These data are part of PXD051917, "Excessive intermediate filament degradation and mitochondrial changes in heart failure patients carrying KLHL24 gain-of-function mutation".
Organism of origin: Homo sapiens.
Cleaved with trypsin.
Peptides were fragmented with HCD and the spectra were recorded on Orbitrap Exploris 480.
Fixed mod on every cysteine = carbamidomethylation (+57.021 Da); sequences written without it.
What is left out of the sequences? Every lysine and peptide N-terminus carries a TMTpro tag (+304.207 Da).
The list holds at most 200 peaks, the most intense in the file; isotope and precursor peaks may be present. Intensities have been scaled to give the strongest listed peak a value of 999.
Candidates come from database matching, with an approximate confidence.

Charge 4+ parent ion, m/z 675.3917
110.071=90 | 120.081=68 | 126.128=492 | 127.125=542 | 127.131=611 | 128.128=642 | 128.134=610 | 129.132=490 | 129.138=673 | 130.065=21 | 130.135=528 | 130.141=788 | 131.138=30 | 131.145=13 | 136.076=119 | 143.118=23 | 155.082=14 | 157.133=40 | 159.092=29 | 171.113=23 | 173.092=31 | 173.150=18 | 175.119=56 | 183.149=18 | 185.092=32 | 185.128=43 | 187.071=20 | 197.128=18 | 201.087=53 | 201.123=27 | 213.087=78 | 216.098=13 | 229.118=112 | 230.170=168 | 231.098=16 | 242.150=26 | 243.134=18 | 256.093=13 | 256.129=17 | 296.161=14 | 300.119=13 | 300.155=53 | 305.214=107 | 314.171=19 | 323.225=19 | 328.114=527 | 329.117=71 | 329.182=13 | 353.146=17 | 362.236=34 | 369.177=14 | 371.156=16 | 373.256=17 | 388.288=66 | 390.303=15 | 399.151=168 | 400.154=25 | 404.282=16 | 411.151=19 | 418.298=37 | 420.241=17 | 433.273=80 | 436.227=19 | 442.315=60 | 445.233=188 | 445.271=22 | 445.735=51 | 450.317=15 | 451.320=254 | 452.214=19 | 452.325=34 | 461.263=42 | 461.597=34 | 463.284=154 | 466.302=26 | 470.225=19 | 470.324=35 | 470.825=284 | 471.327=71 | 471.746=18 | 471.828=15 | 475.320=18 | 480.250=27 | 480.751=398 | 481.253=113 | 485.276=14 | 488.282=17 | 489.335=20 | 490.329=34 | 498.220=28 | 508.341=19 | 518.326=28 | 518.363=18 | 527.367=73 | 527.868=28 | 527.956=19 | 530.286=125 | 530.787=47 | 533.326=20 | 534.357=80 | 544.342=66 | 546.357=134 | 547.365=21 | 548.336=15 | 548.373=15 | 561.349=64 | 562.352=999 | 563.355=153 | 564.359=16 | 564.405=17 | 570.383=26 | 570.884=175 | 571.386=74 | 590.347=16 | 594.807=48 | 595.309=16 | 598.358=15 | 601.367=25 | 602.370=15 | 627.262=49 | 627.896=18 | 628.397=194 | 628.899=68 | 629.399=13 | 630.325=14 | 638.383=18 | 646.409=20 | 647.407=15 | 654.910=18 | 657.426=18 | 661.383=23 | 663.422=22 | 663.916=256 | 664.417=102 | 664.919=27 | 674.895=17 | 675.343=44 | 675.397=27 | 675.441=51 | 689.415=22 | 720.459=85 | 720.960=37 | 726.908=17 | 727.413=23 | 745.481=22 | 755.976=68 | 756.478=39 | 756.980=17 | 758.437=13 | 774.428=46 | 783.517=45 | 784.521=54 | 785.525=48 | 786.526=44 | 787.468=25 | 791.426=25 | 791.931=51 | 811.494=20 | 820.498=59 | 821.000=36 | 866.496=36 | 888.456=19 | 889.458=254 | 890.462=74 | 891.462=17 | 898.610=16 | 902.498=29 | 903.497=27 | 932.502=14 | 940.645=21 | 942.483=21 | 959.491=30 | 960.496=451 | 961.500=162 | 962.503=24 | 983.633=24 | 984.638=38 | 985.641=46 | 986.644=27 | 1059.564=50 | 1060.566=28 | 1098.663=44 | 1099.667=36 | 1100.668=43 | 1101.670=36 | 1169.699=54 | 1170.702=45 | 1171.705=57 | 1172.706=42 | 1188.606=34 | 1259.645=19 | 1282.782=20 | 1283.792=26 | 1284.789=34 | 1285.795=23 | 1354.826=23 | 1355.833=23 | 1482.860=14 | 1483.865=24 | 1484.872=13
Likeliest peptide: GTVPDDAVEALADSLGKK
Assignment confidence: almost certain, 99%
Other candidates: n/a
Calculated monoisotopic mass: 2697.5370 Da; Intensity explained: 73%; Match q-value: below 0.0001; Protein: Calpastatin (CAST, P20810); Position in protein: 427-444; Organism: Homo sapiens; Stretches of unproven order: P4-D5
Peak annotations: 562.352 b3 | 130.141 tag reporter | 129.138 tag reporter | 128.128 tag reporter | 127.131 tag reporter | 128.134 tag reporter | 127.125 tag reporter | 130.135 tag reporter | 328.114 int. PDD | 126.128 tag reporter | 129.132 tag reporter | 960.496 b7 | 470.825 y3++ | 663.916 y7++ | 451.320 y1 | 889.458 b6 | 628.397 y6++ | 570.884 y5++ | 399.151 int. PDDA | 961.500 b7 M+1 | 463.284 b2 | 563.355 b3 M+1 | 229.118 int. VE | 305.214 whole tag | 664.417 y7++ M+1 | 720.459 y8++ | 534.357 a3 | 213.087 int. PD | 571.386 y5++ M+1 | 890.462 b6 M+1 | 527.367 y4++ | 471.327 y3++ M+1 | 329.117 int. PDD M+1 | 628.899 y6++ M+1 | 755.976 y9++ | 544.342 b3-H2O | 442.315 y2++ | 820.498 y10++ | 201.087 int. EA | 300.155 int. AVE | 1059.564 b8 | 627.262 int. PDDAVE | 774.428 b5 | 185.128 int. AL | 157.133 int. AL-CO | 756.478 y9++ M+1 | 720.960 y8++ M+1 | 821.000 y10++ M+1 | 1188.606 b9 | 362.236 b1 | 452.325 y1 M+1 | 490.329 int. GK | 185.092 int. PD-CO | 173.092 int. EA-CO | 131.138 tag reporter | 1060.566 b8 M+1 | 527.868 y4++ M+1 | 498.220 int. PDDAV | 201.123 int. TV | 664.919 y7++ M+2 | 400.154 int. PDDA M+1 | 962.503 b7 M+2 | 171.113 int. AV | 143.118 int. AV-CO | 445.271 b2-H2O | 940.645 y3 | 942.483 b7-H2O | 187.071 int. DA | 811.494 y10-H2O++ | 1259.645 b10 | 314.171 int. EAL | 654.910 y7-H2O++ | 197.128 int. VP | 756.980 y9++ M+2 | 891.462 b6 M+2 | 564.359 b3 M+2 | 471.828 y3++ M+2 | 296.161 int. EAL-H2O | 932.502 a7 | 131.145 tag reporter | 629.399 y6++ M+2